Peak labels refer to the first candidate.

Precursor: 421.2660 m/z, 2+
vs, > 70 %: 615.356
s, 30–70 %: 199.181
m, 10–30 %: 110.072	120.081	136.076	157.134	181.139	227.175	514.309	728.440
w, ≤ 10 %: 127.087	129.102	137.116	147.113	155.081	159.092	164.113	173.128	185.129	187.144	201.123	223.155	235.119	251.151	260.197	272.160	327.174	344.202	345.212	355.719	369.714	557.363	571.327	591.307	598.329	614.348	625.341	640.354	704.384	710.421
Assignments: 181.139 = y1, 344.202 = y2, 514.309 = y4, 615.356 = y5, 728.440 = y6, 227.175 = b2, 164.113 = y1-NH3, 327.174 = y2-NH3, 598.329 = y5-NH3, 355.719 = y6-H2O^2+, 199.181 = a2, 272.160 = internal-LTG, 136.076 = imm Y
Potential peptides:
* LLTGLYR(+6)	almost certain
Molecular formula: C33[13C]6H66N10O10; Explained intensity: 63%; Cleavages seen: 5 of 6; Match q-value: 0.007; Protein match: Signal recognition particle receptor subunit beta (SRPRB, Q9Y5M8); Location: 84-90; Precursor neutral mass: 840.517 Da; Stretches of unproven order: G4-L5

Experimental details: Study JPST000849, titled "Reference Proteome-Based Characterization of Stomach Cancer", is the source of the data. The analysed material came from Homo sapiens. Experimental condition: strain: SNU-1; material: cells; health: stomach cancer; fraction: fraction 7. Protein digestion was performed with trypsin. Acquisition: HCD on Q Exactive.